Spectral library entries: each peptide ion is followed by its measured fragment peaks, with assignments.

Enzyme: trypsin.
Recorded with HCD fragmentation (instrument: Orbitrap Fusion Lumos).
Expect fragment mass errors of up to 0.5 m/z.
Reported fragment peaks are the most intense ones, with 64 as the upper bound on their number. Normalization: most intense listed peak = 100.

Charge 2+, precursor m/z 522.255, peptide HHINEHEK
  223.07	14
  258.11	22
  275.09	26 b2
  276.16	9
  281.08	9
  282.13	17
  283.11	15
  284.14	16
  299.18	22
  300.25	28
  301.14	22
  302.08	19
  347.03	8
  347.99	15
  360.15	7 a3
  362.07	8
  370.43	21
  381.04	8
  384.82	28
  389.91	8
  396.60	7
  407.67	8
  413.38	13 y3
  416.19	13
  417.11	11
  418.03	35
  419.03	9
  425.82	13
  426.99	7
  428.70	9
  430.72	8
  433.89	12
  435.08	7
  441.29	10
  444.90	10
  445.93	11
  449.43	36 b7(2+)
  450.11	7
  453.93	100 y7(2+)
  455.84	8
  458.28	18
  460.15	7
  466.04	10
  467.79	10
  468.70	9
  473.04	9
  485.93	8
  486.78	10
  495.10	7
  503.93	43
  504.88	42
  506.05	9
  513.08	15
  513.83	14
  631.29	14 b5
  656.37	18 y5
  740.48	9
  760.38	9
  768.47	15 b6
  769.45	55 y6
  770.42	21 y6 M+1
  897.36	9 b7
  906.43	33 y7
  907.45	19 y7 M+1
Estimated probability: 98%

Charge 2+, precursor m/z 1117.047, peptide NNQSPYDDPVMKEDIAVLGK
  204.12	34 y2
  229.10	41 b2
  317.21	68 y3
  323.16	25
  340.17	42 b3-17
  357.14	54 b3
  358.11	22
  382.17	17
  399.23	20 y4-17
  410.13	17
  416.25	44 y4
  427.19	53 b4-17
  444.22	75 b4
  487.35	36 y5
  491.21	54
  578.28	21
  600.43	21 y6
  656.35	19
  687.33	23 b6-17
  688.30	23
  700.37	18
  808.74	18
  818.43	23
  819.35	17 b7
  844.57	28 y8
  884.52	20
  895.66	93 y16(2+)
  896.47	37
  900.49	27
  901.45	20
  934.48	18 b8
  938.82	19
  939.47	23 y17(2+)
  972.58	27 y9
  973.61	16 y9 M+1
  983.57	36
  994.68	24
  1005.61	17
  1096.63	23
  1098.66	18
  1099.75	35
  1103.67	22 y10
  1108.80	39
  1190.56	19
  1299.79	100 y12
  1300.75	74 y12 M+1
  1301.76	18
  1374.63	17
  1375.59	19
  1414.79	31 y13
  1415.84	26 y13 M+1
  1473.72	21
  1474.83	23
  1529.87	22 y14
  1586.79	20
  1587.86	16
  1633.84	24 b14
  1790.01	76 y16
  1791.07	80 y16 M+1
  1792.15	34
  1876.98	27 y17
  1877.98	27 y17 M+1
  1916.94	16 b17
  1917.99	18 b17 M+1
Estimated probability: 99%